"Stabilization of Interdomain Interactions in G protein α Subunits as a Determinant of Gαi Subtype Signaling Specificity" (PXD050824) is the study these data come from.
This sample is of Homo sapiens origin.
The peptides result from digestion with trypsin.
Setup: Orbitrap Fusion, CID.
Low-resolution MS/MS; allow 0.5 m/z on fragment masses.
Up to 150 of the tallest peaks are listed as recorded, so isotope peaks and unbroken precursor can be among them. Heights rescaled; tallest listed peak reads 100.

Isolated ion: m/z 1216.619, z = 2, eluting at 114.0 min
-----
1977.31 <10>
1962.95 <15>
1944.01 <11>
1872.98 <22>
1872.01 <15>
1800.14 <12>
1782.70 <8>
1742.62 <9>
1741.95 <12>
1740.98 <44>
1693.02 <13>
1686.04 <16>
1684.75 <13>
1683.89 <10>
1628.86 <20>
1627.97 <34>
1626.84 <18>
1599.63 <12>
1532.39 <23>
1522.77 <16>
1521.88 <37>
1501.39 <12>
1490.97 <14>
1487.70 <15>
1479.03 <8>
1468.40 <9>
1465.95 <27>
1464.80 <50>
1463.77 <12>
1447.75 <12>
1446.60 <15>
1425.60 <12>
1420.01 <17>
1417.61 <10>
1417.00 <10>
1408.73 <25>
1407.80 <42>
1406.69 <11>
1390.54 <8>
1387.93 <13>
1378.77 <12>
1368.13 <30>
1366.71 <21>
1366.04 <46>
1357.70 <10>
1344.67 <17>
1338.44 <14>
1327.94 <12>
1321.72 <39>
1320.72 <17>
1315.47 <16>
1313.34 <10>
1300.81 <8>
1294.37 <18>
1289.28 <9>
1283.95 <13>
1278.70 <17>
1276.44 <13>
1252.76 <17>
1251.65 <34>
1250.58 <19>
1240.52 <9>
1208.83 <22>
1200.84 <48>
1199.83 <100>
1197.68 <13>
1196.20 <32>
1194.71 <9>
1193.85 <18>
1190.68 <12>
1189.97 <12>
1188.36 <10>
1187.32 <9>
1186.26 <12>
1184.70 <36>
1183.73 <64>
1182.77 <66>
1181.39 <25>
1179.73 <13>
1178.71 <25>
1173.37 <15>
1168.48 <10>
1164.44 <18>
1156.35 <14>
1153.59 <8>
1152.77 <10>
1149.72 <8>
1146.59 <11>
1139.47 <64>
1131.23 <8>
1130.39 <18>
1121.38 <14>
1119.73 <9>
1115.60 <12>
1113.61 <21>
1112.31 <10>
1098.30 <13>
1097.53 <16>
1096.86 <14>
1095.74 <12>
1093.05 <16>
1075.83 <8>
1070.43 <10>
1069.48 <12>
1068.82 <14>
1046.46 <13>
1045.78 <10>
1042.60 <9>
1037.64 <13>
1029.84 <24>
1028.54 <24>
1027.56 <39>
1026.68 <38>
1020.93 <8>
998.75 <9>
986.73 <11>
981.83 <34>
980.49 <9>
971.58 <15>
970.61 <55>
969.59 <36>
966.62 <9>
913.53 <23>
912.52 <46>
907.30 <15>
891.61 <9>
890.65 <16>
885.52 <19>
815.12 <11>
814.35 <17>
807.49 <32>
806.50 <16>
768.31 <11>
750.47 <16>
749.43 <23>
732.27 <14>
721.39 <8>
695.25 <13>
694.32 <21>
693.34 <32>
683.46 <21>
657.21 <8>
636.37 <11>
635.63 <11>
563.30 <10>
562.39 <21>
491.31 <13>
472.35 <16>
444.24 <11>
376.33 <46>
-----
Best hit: [+229.1629]-LEYNYNSHNVYIMADK[+229.1629]
Certainty: very high
Modified residues: a TMT 6/10/11-plex tag on the N-terminus and a TMT 6/10/11-plex tag on K16
Elemental formula: C104[13C]8H168N24[15N]2O32S
Calculated mass: 2431.2248 Da
Share of listed intensity explained: 18%
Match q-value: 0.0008
Species: Aequorea victoria
Measured neutral mass: 2431.223 Da
Ions assigned: 376.33 [y(1)] | 472.35 [b(2)] | 491.31 [y(2)] | 562.39 [y(3)] | 563.30 [y(3) M+1] | 693.34 [y(4)] | 749.43 [b(4)] | 806.50 [y(5)] | 912.52 [b(5)] | 913.53 [b(5) M+1] | 969.59 [y(6)] | 1026.68 [b(6)] | 1045.78 [y(15)++] | 1113.61 [b(7)] | 1182.77 [y(8)] | 1250.58 [b(8)] | 1406.69 [y(10)] | 1463.77 [b(10)] | 1626.84 [b(11)] | 1683.89 [y(12)] | 1684.75 [y(12) M+1] | 1944.01 [y(14)-NH3]